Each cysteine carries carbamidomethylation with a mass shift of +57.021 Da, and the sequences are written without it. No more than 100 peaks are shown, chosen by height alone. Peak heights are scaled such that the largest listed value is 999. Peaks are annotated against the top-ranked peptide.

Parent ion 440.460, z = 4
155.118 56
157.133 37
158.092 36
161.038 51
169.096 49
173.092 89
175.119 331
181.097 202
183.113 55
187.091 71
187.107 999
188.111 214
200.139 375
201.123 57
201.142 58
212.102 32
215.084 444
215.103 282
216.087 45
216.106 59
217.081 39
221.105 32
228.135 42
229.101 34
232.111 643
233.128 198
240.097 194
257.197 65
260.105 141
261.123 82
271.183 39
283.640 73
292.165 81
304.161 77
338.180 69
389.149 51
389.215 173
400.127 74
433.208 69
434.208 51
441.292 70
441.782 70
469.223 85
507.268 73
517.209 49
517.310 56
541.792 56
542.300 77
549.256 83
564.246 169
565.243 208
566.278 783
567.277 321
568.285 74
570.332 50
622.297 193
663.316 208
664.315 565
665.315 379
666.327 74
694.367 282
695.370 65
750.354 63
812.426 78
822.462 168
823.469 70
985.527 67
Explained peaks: y1 (175.119) | y2 (338.180) | y3 (469.223) | y4 (566.278) | y4++ (283.640) | y5 (694.367) | y6 (822.462) | y7 (985.527) | y8++ (541.792) | y11++ (750.354) | b2 (260.105) | b3 (389.149) | b4 (517.209) | y1-NH3 (158.092) | a2 (232.111) | int(PYK) (389.215) | int(PYKK) (517.310) | y4 13C (567.277) | y4 13C2 (568.285) | y5 13C (695.370) | y6 13C (823.469)
First choice: CVEQCPYKKPMYR
Match confidence: 0.99
Mods: only the fixed ones | Cleavages seen: 11 of 12 | Precursor neutral mass: 1757.811 Da

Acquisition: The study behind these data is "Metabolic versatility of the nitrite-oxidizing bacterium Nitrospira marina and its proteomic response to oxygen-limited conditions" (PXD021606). The sample was taken from Nitrospira marina Nb-295. The sample: strain: Nb-295; material: cells. Digested with trypsin. MS/MS acquired on Q Exactive.